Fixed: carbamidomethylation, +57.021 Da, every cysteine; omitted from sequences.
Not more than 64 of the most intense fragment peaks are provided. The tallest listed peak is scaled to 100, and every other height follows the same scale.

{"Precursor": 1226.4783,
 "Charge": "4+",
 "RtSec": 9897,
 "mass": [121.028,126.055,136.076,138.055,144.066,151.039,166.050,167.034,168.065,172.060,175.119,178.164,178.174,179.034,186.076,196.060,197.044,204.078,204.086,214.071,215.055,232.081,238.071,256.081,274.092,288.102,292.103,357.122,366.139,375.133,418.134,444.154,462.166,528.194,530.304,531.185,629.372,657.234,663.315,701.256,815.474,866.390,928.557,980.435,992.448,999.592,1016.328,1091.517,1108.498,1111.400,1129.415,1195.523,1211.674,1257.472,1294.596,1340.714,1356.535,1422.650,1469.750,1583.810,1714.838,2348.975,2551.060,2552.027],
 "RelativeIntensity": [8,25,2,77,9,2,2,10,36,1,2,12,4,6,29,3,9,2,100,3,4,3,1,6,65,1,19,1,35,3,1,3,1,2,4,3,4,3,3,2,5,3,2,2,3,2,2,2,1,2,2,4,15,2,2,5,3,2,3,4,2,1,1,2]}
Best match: no reliable match
Neutral mass: 4901.884 Da

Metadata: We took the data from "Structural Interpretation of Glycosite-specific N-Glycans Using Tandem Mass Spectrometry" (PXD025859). The peptides come from proteins digested with trypsin. The mass spectrometer used was Orbitrap Fusion Lumos, with HCD as the fragmentation method.